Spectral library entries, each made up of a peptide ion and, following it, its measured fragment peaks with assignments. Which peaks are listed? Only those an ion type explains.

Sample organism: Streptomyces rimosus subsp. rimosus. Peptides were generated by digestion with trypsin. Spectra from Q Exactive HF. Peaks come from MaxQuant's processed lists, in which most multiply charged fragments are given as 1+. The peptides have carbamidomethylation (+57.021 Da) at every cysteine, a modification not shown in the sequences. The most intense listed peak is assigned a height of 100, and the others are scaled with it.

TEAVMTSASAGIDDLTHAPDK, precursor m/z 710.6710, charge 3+
mz:147.113 int:16 = y1+
mz:171.113 int:16 = internal AV
mz:203.103 int:72 = a2+
mz:231.064 int:16 = internal DD
mz:231.098 int:100 = b2+
mz:302.136 int:94 = b3+
mz:359.194 int:48 = y3+
mz:383.194 int:15 = b4-H2O+
mz:401.205 int:14 = b4+
mz:430.232 int:22 = y4+
mz:567.292 int:20 = y5+
mz:668.339 int:16 = y6+
mz:896.449 int:16 = y8+
mz:1011.478 int:44 = y9+
mz:1124.564 int:18 = y10+
mz:1181.585 int:74 = y11+
mz:1252.621 int:38 = y12+
mz:1339.653 int:58 = y13+
mz:1410.694 int:24 = y14+
mz:1497.728 int:16 = y15+
mz:1598.768 int:24 = y16+
Confidence: 0.99

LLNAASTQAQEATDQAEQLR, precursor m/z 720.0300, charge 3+
mz:175.119 int:39 = y1+
mz:199.181 int:48 = a2+
mz:200.103 int:15 = internal QA
mz:227.176 int:25 = b2+
mz:242.151 int:20 = internal QL
mz:288.203 int:15 = y2+
mz:329.146 int:18 = internal AQE
mz:341.218 int:24 = b3+
mz:416.262 int:21 = y3+
mz:545.305 int:41 = y4+
mz:616.344 int:54 = y5+
mz:727.375 int:24 = y6-NH3+
mz:744.403 int:60 = y6+
mz:859.428 int:71 = y7+
mz:960.478 int:100 = y8+
mz:1031.515 int:76 = y9+
mz:1160.554 int:59 = y10+
mz:1271.598 int:15 = y11-NH3+
Confidence: 0.99